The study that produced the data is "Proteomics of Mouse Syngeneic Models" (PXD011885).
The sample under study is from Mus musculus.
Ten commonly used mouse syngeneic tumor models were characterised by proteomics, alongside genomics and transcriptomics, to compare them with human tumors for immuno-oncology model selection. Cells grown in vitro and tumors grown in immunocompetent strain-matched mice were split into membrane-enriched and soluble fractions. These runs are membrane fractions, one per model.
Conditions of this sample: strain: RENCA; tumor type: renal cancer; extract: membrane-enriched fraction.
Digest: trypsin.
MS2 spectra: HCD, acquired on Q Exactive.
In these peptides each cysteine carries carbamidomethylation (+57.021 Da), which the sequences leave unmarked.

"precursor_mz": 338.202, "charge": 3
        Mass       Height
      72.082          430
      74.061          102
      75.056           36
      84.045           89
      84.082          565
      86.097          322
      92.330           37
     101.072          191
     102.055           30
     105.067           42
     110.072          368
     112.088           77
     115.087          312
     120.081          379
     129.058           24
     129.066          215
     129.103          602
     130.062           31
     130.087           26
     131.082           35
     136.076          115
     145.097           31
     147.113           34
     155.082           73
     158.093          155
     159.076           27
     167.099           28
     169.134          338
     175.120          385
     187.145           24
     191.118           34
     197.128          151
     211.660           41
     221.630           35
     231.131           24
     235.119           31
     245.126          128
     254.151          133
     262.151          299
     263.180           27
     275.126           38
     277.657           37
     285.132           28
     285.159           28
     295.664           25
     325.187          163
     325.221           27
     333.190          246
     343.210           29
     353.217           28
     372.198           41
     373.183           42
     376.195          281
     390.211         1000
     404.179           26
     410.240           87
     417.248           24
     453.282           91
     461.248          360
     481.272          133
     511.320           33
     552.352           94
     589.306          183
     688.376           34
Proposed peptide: VKPVGAAGASR
Confidence: confident, 98%
Molecular formula: C43H77N15O13 | Matched intensity: 48% | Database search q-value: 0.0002
Identified fragments:
  72.08 Imm-V
  84.08 Imm-K-17
  112.09 Imm-R-17
  158.09 y1-17
  167.10 y3^2
  175.12 y1
  245.13 y2-17
  254.15 int. PVG
  262.15 y2
  325.19 int. PVGA
  325.22 b3
  333.19 y3
  372.20 y4-18
  373.18 y4-17
  390.21 y4
  461.25 y5
  552.35 b6
  589.31 y7
  688.38 y8